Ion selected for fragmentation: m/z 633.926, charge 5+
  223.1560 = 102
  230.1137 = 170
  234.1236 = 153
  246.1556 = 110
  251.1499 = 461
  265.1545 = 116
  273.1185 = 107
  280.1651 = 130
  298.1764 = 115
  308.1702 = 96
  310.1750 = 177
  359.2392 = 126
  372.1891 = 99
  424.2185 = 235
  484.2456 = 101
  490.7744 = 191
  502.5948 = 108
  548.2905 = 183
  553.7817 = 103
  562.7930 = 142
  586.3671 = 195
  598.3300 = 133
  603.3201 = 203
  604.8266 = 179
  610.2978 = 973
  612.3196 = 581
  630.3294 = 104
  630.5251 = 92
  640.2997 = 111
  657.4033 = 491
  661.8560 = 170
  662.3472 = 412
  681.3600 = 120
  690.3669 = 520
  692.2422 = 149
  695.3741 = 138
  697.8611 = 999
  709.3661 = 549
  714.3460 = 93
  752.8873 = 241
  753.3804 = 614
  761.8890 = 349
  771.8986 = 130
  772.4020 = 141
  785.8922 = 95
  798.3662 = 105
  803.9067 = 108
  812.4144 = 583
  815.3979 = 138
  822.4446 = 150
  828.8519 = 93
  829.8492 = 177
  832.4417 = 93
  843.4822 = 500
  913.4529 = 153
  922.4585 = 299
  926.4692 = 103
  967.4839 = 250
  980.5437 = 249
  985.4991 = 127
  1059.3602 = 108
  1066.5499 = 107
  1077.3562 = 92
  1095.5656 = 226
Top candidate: IHGSSGTTGKPTVVGYTQADIDHWANLIAR (very strong, 99%)
Modified residues: none
Monoisotopic mass: 3164.6003 Da
Cleavages seen: 21 of 29
Protein match: Phenylacetate-coenzyme A ligase (Pden_4801, A1BBG8)
Species: Paracoccus denitrificans
Order not fixed by the main ion series: I1-H2, S4-T7, T8-G9, P11-T12, N26-L27, A29-R30
Fragment matches:
m/z 697.86: y12^2
m/z 753.38: y13-NH3^2
m/z 812.41: y14^2
m/z 612.32: b13^2
m/z 690.37: b15^2
m/z 843.48: y7
m/z 657.40: y6
m/z 251.15: b2
m/z 662.35: y11^2
m/z 761.89: y13^2
m/z 922.46: y16^2
m/z 980.54: y8
m/z 752.89: y13-H2O^2
m/z 1095.57: y9
m/z 603.32: b13-H2O^2
m/z 586.37: y5
m/z 490.77: y8^2
m/z 548.29: y9^2
m/z 604.83: y10^2
m/z 230.11: TQ internal
m/z 661.86: b14^2
m/z 913.45: b19-NH3^2
m/z 562.79: b12^2
m/z 772.40: b16^2+i
m/z 280.17: PTV-H2O internal
m/z 771.90: b16^2
m/z 359.24: y3
m/z 681.36: y18^3
m/z 298.18: PTV internal
m/z 640.30: b7
m/z 246.16: y2
m/z 803.91: y14-NH3^2
m/z 798.37: b9
m/z 630.33: precursor-H2O^5
m/z 926.47: b10
m/z 553.78: b12-H2O^2
m/z 223.16: a2
m/z 308.17: b3
m/z 630.53: precursor-NH3^5

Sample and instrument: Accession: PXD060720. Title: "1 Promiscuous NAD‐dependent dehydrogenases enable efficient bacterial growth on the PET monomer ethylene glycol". The sample was obtained from Paracoccus denitrificans SD1. Sample details: material: cells. enzyme=trypsin. The spectra come from Orbitrap Exploris 480, and fragmentation was by HCD.